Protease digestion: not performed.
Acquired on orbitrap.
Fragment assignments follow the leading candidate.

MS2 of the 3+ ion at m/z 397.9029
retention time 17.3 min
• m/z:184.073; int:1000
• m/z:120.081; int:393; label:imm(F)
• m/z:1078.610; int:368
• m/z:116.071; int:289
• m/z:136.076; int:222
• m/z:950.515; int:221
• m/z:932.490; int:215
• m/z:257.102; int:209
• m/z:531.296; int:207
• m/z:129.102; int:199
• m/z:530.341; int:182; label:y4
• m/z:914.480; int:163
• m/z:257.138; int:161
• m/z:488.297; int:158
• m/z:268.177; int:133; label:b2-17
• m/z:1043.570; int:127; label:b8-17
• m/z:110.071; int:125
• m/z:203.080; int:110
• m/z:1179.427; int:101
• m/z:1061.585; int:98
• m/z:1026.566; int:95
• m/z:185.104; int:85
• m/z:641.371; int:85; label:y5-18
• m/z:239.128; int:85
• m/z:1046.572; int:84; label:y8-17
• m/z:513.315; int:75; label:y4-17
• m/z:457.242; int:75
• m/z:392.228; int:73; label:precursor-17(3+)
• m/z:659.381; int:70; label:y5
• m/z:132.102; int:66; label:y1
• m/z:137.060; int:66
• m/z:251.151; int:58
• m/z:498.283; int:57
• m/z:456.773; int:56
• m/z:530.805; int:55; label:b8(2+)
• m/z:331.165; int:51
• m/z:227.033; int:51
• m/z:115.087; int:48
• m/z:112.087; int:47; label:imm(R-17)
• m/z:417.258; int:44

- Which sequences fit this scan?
    KRFTENRKL [99%]

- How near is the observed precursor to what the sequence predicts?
  Calc. m/z 397.9034, error -1.3 ppm.